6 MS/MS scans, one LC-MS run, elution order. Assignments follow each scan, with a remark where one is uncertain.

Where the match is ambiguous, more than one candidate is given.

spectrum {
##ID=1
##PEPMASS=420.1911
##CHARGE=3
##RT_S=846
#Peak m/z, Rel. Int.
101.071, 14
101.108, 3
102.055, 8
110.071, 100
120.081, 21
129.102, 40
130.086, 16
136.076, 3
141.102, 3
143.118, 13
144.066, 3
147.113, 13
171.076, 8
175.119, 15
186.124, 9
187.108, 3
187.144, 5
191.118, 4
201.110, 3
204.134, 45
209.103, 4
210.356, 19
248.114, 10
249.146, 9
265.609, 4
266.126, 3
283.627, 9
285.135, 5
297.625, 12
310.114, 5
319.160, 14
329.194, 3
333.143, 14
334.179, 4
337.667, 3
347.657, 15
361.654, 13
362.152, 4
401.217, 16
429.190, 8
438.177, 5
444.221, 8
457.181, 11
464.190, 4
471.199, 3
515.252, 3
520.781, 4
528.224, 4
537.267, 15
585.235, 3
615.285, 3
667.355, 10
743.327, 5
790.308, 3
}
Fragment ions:
147.113  y1
204.134  y2
319.160  y3
537.267  y5
337.667  y6^2
266.126  b3
438.177  b5
585.235  b6
361.654  b7^2
528.224  b10^2
129.102  y1-18
130.086  y1-17
186.124  y2-18
187.108  y2-17
248.114  b3-18
101.071  a2
209.103  internal AH
285.135  internal FH
310.114  internal HGD
457.181  internal HGDF
471.199  internal DFHA
101.108  imm(K)
110.071  imm(H)
120.081  imm(F)
ID: GAHGDFHAFDGK, near certain
Modifications: none | Formula: C56H75N17O17 | Measured neutral mass: 1257.551 Da

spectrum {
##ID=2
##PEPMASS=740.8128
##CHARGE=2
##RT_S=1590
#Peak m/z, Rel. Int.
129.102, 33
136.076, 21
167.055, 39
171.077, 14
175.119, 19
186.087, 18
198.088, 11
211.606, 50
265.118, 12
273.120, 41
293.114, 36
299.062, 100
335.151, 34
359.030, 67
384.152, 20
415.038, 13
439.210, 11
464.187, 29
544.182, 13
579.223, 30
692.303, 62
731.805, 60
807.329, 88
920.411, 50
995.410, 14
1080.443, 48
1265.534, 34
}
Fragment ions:
175.119  y1
335.151  y2
464.187  y3
579.223  y4
692.303  y5
807.329  y6
920.411  y7
1080.443  y8
1265.534  y10
273.120  b3
198.088  b2-18
384.152  b4-17
544.182  b5-17
731.805  precursor-18^2
186.087  internal GQ
ID: QSGQC(+57.02)LDIDEC(+57.02)R, near certain
Modifications: carbamidomethylation on C5 and carbamidomethylation on C11 | Formula: C56H93N19O24S2 | Measured neutral mass: 1479.611 Da

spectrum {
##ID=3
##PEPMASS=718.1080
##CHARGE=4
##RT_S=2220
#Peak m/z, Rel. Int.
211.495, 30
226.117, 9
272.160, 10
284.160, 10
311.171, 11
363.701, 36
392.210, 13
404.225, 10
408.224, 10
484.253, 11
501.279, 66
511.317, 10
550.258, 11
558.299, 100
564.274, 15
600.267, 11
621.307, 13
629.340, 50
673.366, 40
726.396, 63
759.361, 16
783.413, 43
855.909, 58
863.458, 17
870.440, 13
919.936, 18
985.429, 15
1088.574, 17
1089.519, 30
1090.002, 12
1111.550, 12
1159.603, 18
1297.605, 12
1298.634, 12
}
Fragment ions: -
ID: unassigned
Measured neutral mass: 2868.403 Da

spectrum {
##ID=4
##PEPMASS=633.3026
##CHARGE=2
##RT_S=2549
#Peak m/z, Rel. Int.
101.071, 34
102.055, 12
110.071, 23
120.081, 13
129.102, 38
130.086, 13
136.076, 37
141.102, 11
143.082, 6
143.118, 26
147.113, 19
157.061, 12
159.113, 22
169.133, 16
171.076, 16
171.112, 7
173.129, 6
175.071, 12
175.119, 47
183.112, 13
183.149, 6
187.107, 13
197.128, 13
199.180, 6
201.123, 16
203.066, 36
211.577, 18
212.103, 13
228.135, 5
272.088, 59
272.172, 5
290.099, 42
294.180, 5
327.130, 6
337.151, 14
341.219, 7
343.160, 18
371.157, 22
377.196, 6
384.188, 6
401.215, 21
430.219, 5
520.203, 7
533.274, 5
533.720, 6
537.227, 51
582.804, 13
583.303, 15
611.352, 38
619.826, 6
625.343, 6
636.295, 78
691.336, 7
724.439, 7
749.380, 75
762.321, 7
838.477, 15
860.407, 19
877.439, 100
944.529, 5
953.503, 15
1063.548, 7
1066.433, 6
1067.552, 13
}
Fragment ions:
175.119  y1
377.196  y3
537.227  y4
636.295  y5
749.380  y6
877.439  y7
1063.548  y9
203.066  b2
290.099  b3
520.203  y4-17
860.407  y7-17
272.088  b3-18
371.157  b4-18
175.071  a2
159.113  internal SV-28
187.107  internal SV
228.135  internal VQ
341.219  internal VQL
101.071  imm(Q)
ID: SDSVQLVC(+57.02)MAR, near certain
Modifications: carbamidomethylation on C8 | Formula: C50H88N16O18S2 | Measured neutral mass: 1264.591 Da

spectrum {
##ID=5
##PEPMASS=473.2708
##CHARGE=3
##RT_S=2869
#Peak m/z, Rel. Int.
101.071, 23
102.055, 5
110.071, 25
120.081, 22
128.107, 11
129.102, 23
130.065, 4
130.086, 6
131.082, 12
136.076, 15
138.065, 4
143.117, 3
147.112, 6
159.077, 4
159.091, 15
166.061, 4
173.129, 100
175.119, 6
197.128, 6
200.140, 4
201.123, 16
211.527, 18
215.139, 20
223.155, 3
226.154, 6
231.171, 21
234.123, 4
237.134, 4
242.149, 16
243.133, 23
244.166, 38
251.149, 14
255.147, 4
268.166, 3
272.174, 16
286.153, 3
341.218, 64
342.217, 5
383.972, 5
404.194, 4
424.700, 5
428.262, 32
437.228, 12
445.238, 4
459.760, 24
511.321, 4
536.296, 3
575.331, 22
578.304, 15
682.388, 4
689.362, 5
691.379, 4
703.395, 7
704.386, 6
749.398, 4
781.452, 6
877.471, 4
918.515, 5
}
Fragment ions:
147.112  y1
244.166  y2
341.218  y3
682.388  y6
781.452  y7
918.515  y8
459.760  y8^2
201.123  b2
129.102  y1-18
130.086  y1-17
226.154  y2-18
173.129  a2
223.155  internal IH-28
237.134  internal HV
251.149  internal IH
286.153  internal VW
437.228  internal WIH
536.296  internal VWIH
101.071  imm(Q)
110.071  imm(H)
159.091  imm(W)
ID: TVWIHVNVQPPK, near certain
Modifications: none | Formula: C67H104N18O16 | Measured neutral mass: 1416.791 Da

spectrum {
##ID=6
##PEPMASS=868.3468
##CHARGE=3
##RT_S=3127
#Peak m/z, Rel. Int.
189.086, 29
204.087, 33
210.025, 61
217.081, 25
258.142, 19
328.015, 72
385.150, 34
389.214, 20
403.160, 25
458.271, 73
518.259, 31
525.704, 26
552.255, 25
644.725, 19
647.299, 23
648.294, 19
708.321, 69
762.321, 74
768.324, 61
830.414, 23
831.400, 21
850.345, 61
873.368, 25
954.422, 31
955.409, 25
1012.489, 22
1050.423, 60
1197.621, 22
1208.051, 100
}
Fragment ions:
389.214  y3
518.259  y4
647.299  y5
762.321  y6
1050.423  y8
525.704  y8^2
217.081  b2
403.160  b3
768.324  b6
954.422  b7
258.142  y2-17
873.368  y7-17
385.150  b3-18
189.086  a2
552.255  internal WVEH
ID: DTWVEHWPEEDEC(+57.02)QDEENQK, very likely
Modifications: carbamidomethylation on C13 | Formula: C109H151N29O44S | Measured neutral mass: 2602.019 Da

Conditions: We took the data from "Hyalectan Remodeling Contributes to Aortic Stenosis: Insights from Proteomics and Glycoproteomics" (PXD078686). Sample species: Homo sapiens. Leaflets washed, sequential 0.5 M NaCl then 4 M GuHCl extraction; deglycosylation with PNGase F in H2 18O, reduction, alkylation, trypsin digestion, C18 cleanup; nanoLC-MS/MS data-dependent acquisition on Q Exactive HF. Sample details: material: aortic valve leaflet; extract: 4 M guanidine hydrochloride extract (core matrisome), deglycosylated. Peptides were produced with trypsin as the protease. The measurements used Q Exactive HF as the mass spectrometer and HCD for fragmentation.